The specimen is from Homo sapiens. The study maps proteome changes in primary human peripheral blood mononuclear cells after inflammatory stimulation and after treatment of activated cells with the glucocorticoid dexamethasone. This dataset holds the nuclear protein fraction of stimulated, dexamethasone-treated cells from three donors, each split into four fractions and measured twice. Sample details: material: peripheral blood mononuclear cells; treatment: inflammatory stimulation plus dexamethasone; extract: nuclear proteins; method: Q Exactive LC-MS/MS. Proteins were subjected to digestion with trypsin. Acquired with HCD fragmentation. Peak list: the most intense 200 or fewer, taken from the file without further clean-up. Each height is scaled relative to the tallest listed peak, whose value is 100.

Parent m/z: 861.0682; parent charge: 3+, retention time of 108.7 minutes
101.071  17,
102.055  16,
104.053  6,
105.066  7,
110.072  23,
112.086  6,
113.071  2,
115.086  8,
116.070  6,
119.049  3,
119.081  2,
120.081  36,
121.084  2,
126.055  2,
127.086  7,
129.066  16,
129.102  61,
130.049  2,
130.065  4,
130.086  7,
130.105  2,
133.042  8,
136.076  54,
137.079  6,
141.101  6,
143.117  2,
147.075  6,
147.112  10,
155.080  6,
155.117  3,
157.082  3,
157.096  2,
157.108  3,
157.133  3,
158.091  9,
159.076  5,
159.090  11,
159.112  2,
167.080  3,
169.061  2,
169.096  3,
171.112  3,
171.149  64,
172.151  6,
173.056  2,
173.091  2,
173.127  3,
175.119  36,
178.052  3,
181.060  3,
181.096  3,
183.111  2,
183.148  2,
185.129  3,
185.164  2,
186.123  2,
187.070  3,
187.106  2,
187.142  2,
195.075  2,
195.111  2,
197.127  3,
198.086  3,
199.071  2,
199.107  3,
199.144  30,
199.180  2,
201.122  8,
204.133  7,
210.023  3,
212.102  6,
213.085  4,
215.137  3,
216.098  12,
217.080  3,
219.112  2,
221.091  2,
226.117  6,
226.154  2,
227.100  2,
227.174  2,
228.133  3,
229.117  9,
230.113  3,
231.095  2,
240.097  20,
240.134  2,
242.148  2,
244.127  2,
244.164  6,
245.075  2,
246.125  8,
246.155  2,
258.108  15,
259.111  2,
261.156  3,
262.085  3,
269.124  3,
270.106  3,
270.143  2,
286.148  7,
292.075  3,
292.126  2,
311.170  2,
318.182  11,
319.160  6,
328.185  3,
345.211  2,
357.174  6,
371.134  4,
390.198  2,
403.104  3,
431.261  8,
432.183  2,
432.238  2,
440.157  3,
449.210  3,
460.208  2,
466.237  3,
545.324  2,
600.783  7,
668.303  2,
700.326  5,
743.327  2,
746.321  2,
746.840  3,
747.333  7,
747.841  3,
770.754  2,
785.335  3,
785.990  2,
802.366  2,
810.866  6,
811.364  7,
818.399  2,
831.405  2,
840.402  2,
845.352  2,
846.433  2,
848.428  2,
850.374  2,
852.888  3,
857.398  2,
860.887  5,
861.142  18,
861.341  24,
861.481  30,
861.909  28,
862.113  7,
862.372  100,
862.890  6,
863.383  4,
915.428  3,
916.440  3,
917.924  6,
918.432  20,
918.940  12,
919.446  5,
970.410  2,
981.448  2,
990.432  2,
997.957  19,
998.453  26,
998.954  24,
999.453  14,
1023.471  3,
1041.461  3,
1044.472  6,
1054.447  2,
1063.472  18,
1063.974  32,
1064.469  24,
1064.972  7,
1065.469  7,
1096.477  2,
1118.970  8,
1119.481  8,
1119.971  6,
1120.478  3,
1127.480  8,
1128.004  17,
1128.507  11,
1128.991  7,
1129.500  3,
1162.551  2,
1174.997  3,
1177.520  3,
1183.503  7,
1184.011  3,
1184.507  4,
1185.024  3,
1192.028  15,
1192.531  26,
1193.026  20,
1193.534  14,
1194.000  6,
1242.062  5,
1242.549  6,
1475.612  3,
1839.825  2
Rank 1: VVEQMC[Carbamidomethyl]ITQYERESQAYYQR
Confidence: 0.99
Other possibilities: none close
Calculated mass: 2580.1737 Da
Protein match: Major prion protein (PRNP, P04156)
Protein positions: 209-228
Organism: Homo sapiens
Stretches of unproven order: I7-T8, Y10-E11, S14-Q15, A16-Y17, Y18-Q19
Explained peaks: 175.119 y1 +R, 466.237 y3 +YQ, 700.326 y5 +AY, 915.428 y7 +SQ, 1044.472 y8 +E, 600.783 y9^2 +R, 746.840 y11^2 +YE, 810.866 y12^2 +Q, 917.924 y14^2 +IT, 997.957 y15^2 +C[Carbamidomethyl], 1063.472 y16^2 +M, 1127.480 y17^2 +Q, 1192.028 y18^2 +E, 199.144 b2 +VV, 328.185 b3 +E, 157.108 y1-H2O, 158.091 y1-NH3, 286.148 y2-NH3, 449.210 y3-NH3, 811.364 y6-NH3, 802.366 y12-NH3^2, 852.888 y13-NH3^2, 1054.447 y16-H2O^2, 1118.970 y17-NH3^2, 1183.503 y18-NH3^2, 171.149 a2, 357.174 internal VEQ, 101.071 Imm-Q, 102.055 Imm-E, 104.053 Imm-M, 112.086 Imm-R-NH3, 133.042 Imm-C(cam), 136.076 Imm-Y, 137.079 Imm-Y isotope, 172.151 a2 isotope, 916.440 y7 isotope, 998.453 y15^2 isotope, 998.954 y15^2 2nd isotope, 999.453 y15^2 3rd isotope, 1063.974 y16^2 isotope, 1064.469 y16^2 2nd isotope, 1064.972 y16^2 3rd isotope, 1119.481 y17-NH3^2 isotope, 1184.011 y18-NH3^2 isotope, 1184.507 y18-NH3^2 2nd isotope, 1192.531 y18^2 isotope, 1193.026 y18^2 2nd isotope, 1193.534 y18^2 3rd isotope